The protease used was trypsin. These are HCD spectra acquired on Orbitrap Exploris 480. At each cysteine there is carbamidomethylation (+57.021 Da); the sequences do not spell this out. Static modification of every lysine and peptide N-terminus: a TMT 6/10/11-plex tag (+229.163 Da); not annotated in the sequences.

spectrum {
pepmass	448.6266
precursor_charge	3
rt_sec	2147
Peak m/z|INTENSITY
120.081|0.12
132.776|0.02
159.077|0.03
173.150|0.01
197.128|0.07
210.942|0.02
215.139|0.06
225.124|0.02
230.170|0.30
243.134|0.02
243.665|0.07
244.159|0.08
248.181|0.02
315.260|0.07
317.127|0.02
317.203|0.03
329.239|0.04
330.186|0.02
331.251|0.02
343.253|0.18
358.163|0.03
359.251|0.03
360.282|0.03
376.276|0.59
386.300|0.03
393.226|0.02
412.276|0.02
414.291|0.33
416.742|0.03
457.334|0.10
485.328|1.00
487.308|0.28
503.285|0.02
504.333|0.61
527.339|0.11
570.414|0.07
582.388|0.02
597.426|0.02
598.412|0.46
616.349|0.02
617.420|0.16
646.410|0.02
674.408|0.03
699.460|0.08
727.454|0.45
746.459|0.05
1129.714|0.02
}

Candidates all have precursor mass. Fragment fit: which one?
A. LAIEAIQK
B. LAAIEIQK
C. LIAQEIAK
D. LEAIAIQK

It is B, LAAIEIQK. b and y ion matches: 6 for A, 9 for B, 2 for C and 5 for D.

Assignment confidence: confident
Marked peaks: 215.139 int IE-28, 225.124 int IE-18, 230.170 intact tag, 243.134 int IE, 244.159 y2-17^2, 315.260 a1, 343.253 b1, 359.251 y1-17, 376.276 y1, 386.300 a2, 414.291 b2, 457.334 a3, 485.328 b3, 487.308 y2-17, 504.333 y2, 570.414 a4, 598.412 b4, 617.420 y3, 699.460 a5, 727.454 b5, 746.459 y4